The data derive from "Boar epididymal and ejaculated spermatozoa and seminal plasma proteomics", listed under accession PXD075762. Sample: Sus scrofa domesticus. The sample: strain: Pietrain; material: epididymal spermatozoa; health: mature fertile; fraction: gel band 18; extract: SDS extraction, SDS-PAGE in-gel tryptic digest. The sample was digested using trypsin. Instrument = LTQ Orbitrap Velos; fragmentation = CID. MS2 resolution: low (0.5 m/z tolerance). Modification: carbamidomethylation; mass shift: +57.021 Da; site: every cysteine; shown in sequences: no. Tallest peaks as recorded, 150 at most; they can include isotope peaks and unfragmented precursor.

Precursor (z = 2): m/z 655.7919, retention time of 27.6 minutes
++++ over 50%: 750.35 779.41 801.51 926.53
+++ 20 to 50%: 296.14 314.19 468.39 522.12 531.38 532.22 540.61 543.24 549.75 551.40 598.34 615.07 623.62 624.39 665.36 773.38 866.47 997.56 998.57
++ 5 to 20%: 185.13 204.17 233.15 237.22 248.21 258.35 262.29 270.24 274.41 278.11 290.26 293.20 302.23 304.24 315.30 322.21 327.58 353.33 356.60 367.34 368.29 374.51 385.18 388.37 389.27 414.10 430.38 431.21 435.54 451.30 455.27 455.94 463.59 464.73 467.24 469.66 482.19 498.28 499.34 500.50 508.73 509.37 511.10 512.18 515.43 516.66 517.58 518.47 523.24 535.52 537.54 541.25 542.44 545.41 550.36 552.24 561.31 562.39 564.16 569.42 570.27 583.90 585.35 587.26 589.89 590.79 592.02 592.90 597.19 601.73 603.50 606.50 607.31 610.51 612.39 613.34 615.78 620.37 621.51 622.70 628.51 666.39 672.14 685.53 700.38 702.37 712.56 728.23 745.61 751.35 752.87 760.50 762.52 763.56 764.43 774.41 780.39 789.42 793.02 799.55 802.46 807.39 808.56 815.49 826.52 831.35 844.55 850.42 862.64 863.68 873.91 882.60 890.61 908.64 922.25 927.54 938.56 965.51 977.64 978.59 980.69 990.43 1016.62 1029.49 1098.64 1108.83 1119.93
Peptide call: DPTAM[Oxidation]NNYNVR
Certainty: 99%
Other contenders: n/a
Modifications: oxidation on M5
Chemical formula: C53H83N17O20S
Calculated mass: 1309.5721 Da
Intensity explained: 24%
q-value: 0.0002
Species: Sus scrofa
Labelled peaks: 185.13 a(2), 296.14 b(3)-H2O, 314.19 b(3), 385.18 b(4), 388.37 y(3), 499.34 y(8)²⁺, 551.40 y(4), 552.24 y(4)+i, 598.34 y(10)²⁺, 665.36 y(5), 666.39 y(5)+i, 779.41 y(6), 780.39 y(6)+i, 926.53 y(7), 927.54 y(7)+i, 997.56 y(8), 998.57 y(8)+i, 1098.64 y(9)